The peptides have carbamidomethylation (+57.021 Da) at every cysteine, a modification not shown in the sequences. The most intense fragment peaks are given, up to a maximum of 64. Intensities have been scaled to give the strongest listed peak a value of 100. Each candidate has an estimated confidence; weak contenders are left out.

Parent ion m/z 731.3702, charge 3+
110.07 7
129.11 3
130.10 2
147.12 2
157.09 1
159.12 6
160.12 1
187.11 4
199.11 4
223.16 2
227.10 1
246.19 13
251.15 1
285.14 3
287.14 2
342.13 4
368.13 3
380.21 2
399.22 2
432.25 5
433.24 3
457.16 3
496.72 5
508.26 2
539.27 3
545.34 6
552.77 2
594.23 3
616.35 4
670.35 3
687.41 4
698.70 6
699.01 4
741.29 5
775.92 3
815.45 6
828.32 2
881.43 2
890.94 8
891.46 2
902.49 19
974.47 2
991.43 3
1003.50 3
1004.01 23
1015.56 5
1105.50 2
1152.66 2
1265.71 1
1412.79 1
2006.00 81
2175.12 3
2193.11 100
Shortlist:
  VSPEDDHFLHLSQAALGEVK (prob. 99%)
Elemental formula: C97H150N26O32
Error: -1.0 ppm
Bond coverage: 10 of 19
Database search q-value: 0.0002
Residues the ladder does not order: V1-S2, P3-H7, L9-H10, G17-E18, V19-K20
Labelled peaks:
187.11 → b2
246.19 → y2
287.14 → internal SQA
342.13 → internal PED
399.22 → internal LGEV
432.25 → y4
457.16 → internal PEDD
545.34 → y5
687.41 → y7
741.29 → internal PEDDHF
815.45 → y8
881.43 → y16-H2O++
902.49 → y9
1003.50 → y18++
1015.56 → y10
1265.71 → y12
1412.79 → y13
2006.00 → y18

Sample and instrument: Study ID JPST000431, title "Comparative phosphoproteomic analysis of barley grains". Digested with trypsin. MS instrument: TripleTOF 5600.